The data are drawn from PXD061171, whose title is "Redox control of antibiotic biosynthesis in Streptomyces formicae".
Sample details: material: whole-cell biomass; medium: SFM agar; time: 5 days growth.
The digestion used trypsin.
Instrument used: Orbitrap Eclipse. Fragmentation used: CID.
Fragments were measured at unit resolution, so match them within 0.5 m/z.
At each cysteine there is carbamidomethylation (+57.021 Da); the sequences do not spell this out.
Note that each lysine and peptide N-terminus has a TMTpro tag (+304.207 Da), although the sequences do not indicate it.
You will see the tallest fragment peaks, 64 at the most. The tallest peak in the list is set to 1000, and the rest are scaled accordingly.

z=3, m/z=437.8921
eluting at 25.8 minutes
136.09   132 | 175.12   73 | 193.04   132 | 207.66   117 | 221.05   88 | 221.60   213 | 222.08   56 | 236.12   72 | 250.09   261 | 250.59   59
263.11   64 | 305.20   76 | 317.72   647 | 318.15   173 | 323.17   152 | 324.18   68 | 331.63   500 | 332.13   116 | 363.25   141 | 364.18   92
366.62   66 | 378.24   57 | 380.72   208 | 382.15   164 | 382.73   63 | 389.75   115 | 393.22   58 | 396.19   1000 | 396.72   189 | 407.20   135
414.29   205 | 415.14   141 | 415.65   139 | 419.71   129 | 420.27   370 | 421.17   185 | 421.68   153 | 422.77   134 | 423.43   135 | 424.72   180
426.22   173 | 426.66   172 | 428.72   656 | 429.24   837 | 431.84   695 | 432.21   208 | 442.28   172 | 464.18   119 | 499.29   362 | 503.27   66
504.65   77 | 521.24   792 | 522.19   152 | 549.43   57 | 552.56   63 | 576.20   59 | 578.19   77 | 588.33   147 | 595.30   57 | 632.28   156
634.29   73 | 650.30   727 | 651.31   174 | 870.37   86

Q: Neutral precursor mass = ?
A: From (m/z − 1.00728) × 3 we get 1310.654 Da.

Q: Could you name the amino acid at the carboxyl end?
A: Arginine, written R.

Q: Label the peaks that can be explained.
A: 136.09 is immonium Y, 175.12 is y1, 221.60 is b1++, 250.09 is b2++, 331.63 is b3++, 363.25 is y3, 396.19 is b4++, 407.20 is y7++, 414.29 is a1, 424.72 is b5++, 431.84 is p-H2O+++, 442.28 is b1, 464.18 is y4, 499.29 is b2, 503.27 is y5-H2O, 521.24 is y5, 522.19 is y5 M+1, 634.29 is a3, 650.30 is y6, 651.31 is y6 M+1, 870.37 is y8

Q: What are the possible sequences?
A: {"HGYEGTSTR": "99%"}

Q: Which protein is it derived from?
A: Transcriptional regulator, TetR family (KY5_6225, A0A291QIG4), residues 23 to 31.

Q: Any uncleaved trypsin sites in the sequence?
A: There are none.